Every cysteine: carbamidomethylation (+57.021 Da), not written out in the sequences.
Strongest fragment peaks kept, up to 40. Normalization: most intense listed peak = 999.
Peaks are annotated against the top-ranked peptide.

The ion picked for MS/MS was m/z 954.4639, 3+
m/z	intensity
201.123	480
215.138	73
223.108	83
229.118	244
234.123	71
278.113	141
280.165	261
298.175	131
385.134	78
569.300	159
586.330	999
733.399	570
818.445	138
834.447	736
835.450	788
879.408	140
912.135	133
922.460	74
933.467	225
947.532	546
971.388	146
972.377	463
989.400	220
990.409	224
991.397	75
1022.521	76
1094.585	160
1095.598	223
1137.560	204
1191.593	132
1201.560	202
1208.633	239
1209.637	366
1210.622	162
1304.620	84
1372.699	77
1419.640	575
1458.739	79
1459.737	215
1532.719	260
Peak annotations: 1419.640 is b13 | 201.123 is a2 | 1532.719 is b14 | 229.118 is b2 | 1137.560 is y11-CH4SO | 1201.560 is y11 | 879.408 is b16-H2O^2+ | 818.445 is y8-CH4SO | 1304.620 is b12
Possible sequences:
#1 DILSSIDREMSGDLKDGFM(+15.99)ALVM(+15.99)SAK: tentative
Observed mass: 2860.370 Da

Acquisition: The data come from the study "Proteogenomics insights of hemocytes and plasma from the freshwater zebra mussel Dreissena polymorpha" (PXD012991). Sample from Dreissena polymorpha. Cleavage enzyme: trypsin. Acquisition instrument: Q Exactive.